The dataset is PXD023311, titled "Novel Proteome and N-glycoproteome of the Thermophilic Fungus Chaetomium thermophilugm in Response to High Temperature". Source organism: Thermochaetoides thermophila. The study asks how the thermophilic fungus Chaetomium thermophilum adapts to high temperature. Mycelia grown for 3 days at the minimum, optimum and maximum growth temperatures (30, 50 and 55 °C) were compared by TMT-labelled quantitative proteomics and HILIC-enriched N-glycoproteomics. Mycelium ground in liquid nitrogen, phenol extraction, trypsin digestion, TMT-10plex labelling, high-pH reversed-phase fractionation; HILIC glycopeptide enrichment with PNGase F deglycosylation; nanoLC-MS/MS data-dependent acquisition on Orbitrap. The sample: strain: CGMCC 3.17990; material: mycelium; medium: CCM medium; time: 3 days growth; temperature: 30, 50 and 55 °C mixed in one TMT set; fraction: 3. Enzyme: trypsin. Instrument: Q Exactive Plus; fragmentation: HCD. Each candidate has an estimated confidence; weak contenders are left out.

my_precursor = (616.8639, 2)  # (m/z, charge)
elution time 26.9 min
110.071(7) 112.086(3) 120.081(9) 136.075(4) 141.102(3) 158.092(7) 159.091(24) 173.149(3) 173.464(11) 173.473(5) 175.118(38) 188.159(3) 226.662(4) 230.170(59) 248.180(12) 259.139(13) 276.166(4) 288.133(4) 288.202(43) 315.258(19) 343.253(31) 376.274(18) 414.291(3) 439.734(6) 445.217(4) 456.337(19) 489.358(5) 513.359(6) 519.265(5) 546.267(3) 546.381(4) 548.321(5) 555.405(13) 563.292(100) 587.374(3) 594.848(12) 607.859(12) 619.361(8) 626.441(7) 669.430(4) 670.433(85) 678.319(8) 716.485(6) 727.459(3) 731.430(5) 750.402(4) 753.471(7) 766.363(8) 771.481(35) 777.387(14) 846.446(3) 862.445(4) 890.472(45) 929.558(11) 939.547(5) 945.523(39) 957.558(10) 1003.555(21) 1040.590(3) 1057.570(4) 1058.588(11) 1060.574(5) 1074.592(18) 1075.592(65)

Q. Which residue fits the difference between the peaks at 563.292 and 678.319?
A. A residue mass of 115.027, that of aspartate (D), matches the observed gap of 115.027.

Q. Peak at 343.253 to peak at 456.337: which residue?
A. Subtraction gives 113.084, which matches the residue mass of leucine or isoleucine (L/I) (113.084).

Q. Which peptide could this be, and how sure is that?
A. [+229.1629]-ILVDTWTR (confidence 99%)

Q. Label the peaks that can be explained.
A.
112.09  immonium R-NH3
158.09  y1-NH3+
159.09  immonium W
175.12  y1+
230.17  whole tag
259.14  y2-NH3+
276.17  y2+
288.13  internal TW
315.26  a1+
343.25  b1+
445.22  y3-NH3+
456.34  b2+
546.27  y4-NH3+
555.41  b3+
563.29  y4+
607.86  precursor-H2O++
670.43  b4+
678.32  y5+
753.47  b5-H2O+
771.48  b5+
777.39  y6+
890.47  y7+
929.56  a6+
939.55  b6-H2O+
957.56  b6+
1040.59  b7-H2O+

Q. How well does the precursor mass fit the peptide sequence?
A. The deviation from the calculated m/z of 616.8637 is +0.4 ppm.

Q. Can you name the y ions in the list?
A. y1, y2, y4, y5, y6 and y7.

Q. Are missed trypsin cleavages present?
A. No missed sites.